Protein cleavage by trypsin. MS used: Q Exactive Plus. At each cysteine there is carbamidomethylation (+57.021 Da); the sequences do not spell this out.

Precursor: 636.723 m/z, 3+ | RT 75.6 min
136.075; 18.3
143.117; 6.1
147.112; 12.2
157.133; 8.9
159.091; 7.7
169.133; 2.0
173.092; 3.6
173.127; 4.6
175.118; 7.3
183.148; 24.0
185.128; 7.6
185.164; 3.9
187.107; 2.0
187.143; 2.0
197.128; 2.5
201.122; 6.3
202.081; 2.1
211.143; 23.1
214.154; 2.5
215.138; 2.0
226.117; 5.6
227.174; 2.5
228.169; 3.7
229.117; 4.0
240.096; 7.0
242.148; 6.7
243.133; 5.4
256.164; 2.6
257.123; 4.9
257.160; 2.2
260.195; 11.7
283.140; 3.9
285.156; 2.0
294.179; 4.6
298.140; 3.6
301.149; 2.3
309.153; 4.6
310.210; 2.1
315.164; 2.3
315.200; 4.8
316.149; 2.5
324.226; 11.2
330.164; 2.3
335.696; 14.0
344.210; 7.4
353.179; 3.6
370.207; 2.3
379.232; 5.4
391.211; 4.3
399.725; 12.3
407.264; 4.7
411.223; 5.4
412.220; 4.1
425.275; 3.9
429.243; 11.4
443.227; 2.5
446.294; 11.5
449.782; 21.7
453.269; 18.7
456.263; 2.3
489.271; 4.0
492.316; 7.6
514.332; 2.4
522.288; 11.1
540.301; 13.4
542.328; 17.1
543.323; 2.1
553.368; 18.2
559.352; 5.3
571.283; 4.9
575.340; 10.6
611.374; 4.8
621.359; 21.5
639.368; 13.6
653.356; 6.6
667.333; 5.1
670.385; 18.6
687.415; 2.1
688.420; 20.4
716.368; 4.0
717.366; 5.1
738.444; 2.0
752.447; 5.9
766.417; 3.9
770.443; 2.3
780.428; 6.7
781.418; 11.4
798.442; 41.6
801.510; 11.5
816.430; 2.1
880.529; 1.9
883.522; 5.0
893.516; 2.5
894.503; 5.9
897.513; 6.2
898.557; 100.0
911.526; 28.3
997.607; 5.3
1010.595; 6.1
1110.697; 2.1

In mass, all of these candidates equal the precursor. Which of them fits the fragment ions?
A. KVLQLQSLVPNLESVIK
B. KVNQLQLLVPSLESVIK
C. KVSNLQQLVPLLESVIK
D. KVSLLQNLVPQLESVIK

C

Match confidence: 0.99
Identified fragments:
y1	147.112
y2	260.195
y4	446.294
y5	575.340
y6	688.420
y7	801.510
y8	898.557
y8++	449.782
y10	1110.697
b2	228.169
b3	315.200
b4	429.243
b5	542.328
b6	670.385
b6++	335.696
b7	798.442
b7++	399.725
b8	911.526
b8++	456.263
b9	1010.595
y4-NH3++	215.138
y11-NH3++	611.374
b2-NH3	211.143
b4-NH3	412.220
b6-NH3	653.356
b7-H2O	780.428
b7-NH3	781.418
b7-NH3++	391.211
b8-H2O	893.516
b8-NH3	894.503
a5	514.332
a7	770.443
VP-CO internal	169.133
VS internal	187.107
VP internal	197.128
SN internal	202.081
LQ-CO internal	214.154
LL internal	227.174
LQ internal	242.148
LE internal	243.133
QQ internal	257.123
VSN-H2O internal	283.140
ESV-H2O internal	298.140
VSN internal	301.149
LVP internal	310.210
SNL internal	315.164
ESV internal	316.149
PLL internal	324.226
LES internal	330.164
LQQ internal	370.207
PLLE internal	453.269
PLLES internal	540.301
PLLESV internal	639.368